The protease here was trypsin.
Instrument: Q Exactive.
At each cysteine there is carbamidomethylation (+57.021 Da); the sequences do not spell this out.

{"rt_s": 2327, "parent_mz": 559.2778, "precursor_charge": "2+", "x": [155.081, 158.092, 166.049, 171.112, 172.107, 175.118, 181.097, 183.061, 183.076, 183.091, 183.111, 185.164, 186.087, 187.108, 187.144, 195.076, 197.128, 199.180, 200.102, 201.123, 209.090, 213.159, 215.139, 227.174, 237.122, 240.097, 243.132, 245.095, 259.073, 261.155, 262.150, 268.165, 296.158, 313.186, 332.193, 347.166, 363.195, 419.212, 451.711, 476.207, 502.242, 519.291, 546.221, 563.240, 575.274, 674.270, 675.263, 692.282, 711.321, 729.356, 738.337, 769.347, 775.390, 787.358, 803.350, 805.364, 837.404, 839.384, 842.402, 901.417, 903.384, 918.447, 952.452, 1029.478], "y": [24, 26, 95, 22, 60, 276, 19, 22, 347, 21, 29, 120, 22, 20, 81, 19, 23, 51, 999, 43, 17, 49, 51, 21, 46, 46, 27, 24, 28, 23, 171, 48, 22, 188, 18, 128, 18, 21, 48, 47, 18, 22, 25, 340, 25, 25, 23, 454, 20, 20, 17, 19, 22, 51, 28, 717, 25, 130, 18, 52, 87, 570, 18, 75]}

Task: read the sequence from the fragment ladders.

Given a precursor m/z of 559.2778 and a charge of 2+, the neutral mass equals 1116.541 Da.

Reading the y ions from the C-terminus, with water plus a proton (19.018) as the start:
y1 175.118: +156.100 = R
y3 347.166: +172.048 = a mass that would fit D + G
y4 476.207: +129.041 = E
y5 563.240: +87.033 = S
y6 692.282: +129.042 = E
y7 805.364: +113.082 = L/I
y8 918.447: +113.083 = L/I
From the last y ion to the whole peptide (MH+): 199.10 = a mass that would fit A + Q

b ladder as read from the N-terminus, with a proton (1.007) as the base:
b2 200.102: +199.095 = a mass that would fit A + Q
b3 313.186: +113.084 = L/I

So far the sequence reads {199.095}LLESE{172.048}R, with masses in place of the unread parts. Leu and Ile weigh the same, so both are written L.

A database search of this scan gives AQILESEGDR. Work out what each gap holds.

- AQ: calculated 199.096, observed 199.095
- GD: calculated 172.048, observed 172.048
Total: 1116.541 Da calculated, 1116.541 Da from the precursor.

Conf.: 99%
Peaks accounted for: 158.09 y1-17, 172.11 a2, 175.12 y1, 183.08 b2-17, 199.18 internal IL-28, 200.10 b2, 215.14 internal LE-28, 227.17 internal IL, 243.13 internal LE, 296.16 b3-17, 313.19 b3, 347.17 y3, 476.21 y4, 563.24 y5, 674.27 y6-18, 692.28 y6, 787.36 y7-18, 805.36 y7, 901.42 y8-17, 918.45 y8, 1029.48 y9-17